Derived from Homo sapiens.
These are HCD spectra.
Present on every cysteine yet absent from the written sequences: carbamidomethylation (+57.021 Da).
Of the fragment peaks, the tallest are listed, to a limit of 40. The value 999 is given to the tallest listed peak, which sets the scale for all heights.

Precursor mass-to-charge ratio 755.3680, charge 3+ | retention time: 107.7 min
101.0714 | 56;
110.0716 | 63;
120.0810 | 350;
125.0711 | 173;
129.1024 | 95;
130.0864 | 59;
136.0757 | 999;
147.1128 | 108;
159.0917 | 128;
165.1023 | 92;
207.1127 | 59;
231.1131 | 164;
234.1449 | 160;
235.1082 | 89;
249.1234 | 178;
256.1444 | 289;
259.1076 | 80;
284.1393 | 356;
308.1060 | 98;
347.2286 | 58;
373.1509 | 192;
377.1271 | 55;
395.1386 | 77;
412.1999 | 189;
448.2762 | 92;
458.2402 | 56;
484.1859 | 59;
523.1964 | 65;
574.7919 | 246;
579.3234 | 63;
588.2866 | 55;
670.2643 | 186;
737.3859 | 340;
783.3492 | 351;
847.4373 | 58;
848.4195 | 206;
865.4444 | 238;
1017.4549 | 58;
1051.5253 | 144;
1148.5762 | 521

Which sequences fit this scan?
FCSFQIYAVPWQGTMTLSK
Certainty: 99%

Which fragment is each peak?
101.0714 [immonium Q], 120.0810 [immonium F], 129.1024 [y1-H2O], 130.0864 [y1-NH3], 136.0757 [immonium Y], 147.1128 [y1], 159.0917 [immonium W], 207.1127 [internal SF-CO], 234.1449 [y2], 235.1082 [internal SF], 256.1444 [internal PW-CO], 284.1393 [internal PW], 308.1060 [b2], 347.2286 [y3], 377.1271 [b3-H2O], 395.1386 [b3], 412.1999 [internal PWQ], 448.2762 [y4], 523.1964 [internal CSFQ], 574.7919 [y10^2], 670.2643 [b5], 737.3859 [y7], 783.3492 [b6], 847.4373 [y8-H2O], 848.4195 [y8-NH3], 865.4444 [y8], 1017.4549 [b8], 1051.5253 [y9], 1148.5762 [y10]

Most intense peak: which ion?
Ion immonium Y is the peak at m/z 136.0757: the immonium ion of tyrosine.